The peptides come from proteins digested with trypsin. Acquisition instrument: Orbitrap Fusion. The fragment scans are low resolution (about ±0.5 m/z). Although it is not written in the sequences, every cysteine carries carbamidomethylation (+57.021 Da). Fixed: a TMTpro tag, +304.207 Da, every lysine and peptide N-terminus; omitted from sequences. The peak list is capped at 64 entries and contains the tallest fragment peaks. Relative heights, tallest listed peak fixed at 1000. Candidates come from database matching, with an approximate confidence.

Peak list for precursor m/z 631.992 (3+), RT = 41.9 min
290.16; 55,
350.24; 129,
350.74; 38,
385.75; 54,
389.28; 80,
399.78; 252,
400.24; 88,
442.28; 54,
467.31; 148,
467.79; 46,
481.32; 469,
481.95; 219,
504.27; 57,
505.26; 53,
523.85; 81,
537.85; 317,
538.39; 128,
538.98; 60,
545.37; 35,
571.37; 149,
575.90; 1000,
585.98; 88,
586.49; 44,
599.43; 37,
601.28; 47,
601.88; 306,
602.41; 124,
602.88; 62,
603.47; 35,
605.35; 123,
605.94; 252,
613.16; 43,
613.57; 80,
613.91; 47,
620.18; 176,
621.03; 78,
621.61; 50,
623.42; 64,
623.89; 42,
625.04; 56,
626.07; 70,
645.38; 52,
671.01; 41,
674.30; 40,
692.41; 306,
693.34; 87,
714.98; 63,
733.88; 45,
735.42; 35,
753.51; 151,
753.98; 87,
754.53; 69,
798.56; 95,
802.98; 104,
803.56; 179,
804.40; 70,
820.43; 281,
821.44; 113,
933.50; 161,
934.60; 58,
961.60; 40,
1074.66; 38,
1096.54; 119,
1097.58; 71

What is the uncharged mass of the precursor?
The calculation (m/z − 1.00728) × 3 returns 1892.954 Da.

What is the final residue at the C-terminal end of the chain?
R = arginine.

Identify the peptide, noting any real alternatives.
HEQVYIQSTDVDR 99%

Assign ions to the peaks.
{"b5++": 481.32, "b6++": 537.85, "b7++": 601.88, "y6": 692.41, "y7": 820.43, "b4++": 399.78, "y8": 933.50, "b10++": 753.51, "b2": 571.37, "y8++": 467.31, "b3++": 350.24, "y5": 605.35, "y9": 1096.54, "y7 M+1": 821.44, "b11++": 802.98, "b4": 798.56, "y6 M+1": 693.34, "y3": 389.28, "y9 M+1": 1097.58, "y8 M+1": 934.60, "y4": 504.27, "y2": 290.16, "b1": 442.28, "b8++": 645.38, "b5": 961.60, "b6": 1074.66}

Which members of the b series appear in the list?
b1, b2, b3, b4, b5, b6, b7, b8, b10 and b11.

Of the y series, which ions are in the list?
y2, y3, y4, y5, y6, y7, y8 and y9.